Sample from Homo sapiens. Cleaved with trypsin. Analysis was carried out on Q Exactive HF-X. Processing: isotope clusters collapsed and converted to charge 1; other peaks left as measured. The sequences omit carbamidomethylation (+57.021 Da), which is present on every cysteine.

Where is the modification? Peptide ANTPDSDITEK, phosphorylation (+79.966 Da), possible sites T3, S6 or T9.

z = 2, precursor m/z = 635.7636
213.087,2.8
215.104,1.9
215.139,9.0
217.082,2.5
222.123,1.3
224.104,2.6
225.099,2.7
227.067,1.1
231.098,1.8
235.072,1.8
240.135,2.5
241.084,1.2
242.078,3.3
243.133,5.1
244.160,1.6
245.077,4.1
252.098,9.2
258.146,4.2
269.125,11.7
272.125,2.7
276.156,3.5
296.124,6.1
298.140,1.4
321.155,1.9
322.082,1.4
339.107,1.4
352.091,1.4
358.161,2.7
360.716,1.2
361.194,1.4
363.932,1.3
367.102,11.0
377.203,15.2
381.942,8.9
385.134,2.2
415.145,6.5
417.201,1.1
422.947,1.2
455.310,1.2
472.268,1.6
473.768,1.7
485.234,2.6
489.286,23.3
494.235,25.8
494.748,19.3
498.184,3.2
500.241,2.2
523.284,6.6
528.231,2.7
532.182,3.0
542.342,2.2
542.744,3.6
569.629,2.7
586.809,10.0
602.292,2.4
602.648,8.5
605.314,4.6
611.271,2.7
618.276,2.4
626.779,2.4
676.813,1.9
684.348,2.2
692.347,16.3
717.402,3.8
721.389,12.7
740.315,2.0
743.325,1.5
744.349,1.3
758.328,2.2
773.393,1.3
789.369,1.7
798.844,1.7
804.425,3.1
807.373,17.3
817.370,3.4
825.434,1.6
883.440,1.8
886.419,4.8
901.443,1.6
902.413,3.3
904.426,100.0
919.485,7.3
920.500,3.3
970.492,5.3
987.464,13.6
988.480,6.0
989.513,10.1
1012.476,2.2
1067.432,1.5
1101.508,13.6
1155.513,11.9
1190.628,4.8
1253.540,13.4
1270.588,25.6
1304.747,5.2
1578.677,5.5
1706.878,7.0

Supporting ion data: y6 at 692.347, y7 at 807.373 and y8 at 904.426. Fit: T3, not S6. What is seen for y6 at 692.347, y7 at 807.373 and y8 at 904.426 fits T3 and does not fit T9. The answer is T3, corresponding to ANT(ph)PDSDITEK.

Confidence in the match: very strong, 99%
Peak labels: 276.156 [y2]; 377.203 [y3]; 605.314 [y5]; 692.347 [y6]; 807.373 [y7]; 904.426 [y8]; 367.102 [b3]; 258.146 [y2-H2O]; 789.369 [y7-H2O]; 886.419 [y8-H2O]; 987.464 [y9-H3PO4]; 1067.432 [y9-H2O]; 494.235 [y9-H3PO4^2+]; 1101.508 [y10-H3PO4]; 269.125 [b3-H3PO4]; 339.107 [a3]; 213.087 [internal PD]; 215.139 [internal IT]; 231.098 [internal TE]; 415.145 [internal PDSD]; 417.201 [internal SDIT]; 528.231 [internal PDSDI]